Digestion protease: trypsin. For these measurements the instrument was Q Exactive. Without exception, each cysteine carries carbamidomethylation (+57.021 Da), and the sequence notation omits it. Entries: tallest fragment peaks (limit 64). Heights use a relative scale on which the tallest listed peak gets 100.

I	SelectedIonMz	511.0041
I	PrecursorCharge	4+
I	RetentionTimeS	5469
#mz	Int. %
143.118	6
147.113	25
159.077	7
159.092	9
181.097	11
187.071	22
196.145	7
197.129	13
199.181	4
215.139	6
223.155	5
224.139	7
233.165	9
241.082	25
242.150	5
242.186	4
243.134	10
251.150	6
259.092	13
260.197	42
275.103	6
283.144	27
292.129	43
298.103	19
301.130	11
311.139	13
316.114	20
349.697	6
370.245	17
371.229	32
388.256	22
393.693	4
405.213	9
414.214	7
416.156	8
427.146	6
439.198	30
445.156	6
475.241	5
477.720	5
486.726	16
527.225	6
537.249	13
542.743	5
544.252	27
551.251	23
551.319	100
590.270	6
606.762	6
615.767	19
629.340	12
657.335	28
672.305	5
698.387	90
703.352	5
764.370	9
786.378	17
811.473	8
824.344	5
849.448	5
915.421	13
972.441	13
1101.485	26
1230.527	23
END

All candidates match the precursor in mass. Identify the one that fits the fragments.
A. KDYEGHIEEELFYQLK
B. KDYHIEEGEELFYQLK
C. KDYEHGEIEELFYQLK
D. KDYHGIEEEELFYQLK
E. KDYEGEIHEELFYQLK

Which one? B, KDYHIEEGEELFYQLK. The number of matched b and y ions is 14 for A, 19 for B, 14 for C, 15 for D and 14 for E.

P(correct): 0.99
Ion assignments: y1 147.11, int(EG-CO) 159.08, int(EG) 187.07, int(IE-CO) 215.14, int(HI-CO) 223.16, int(EE-H2O) 241.08, int(QL) 242.15, y2-H2O 242.19, int(IE) 243.13, int(HI) 251.15, int(EE) 259.09, y2 260.20, int(FY-CO) 283.14, int(YQ) 292.13, int(EEG-H2O) 298.10, int(YH) 301.13, int(FY) 311.14, int(EEG) 316.11, y5^2 349.70, y3-H2O 370.25, y3-NH3 371.23, y3 388.26, b6^2 393.69, int(YQL) 405.21, int(YHI) 414.21, int(DYH) 416.16, int(FYQ) 439.20, int(EEGE) 445.16, b8-H2O^2 477.72, b8^2 486.73, b4-NH3 527.23, b4 544.25, b9^2 551.25, y4 551.32, b10-H2O^2 606.76, b10^2 615.77, a5 629.34, b5 657.34, b11^2 672.31, y5 698.39, b6 786.38, y6 811.47, b7 915.42, b8 972.44, b9 1101.49, b10 1230.53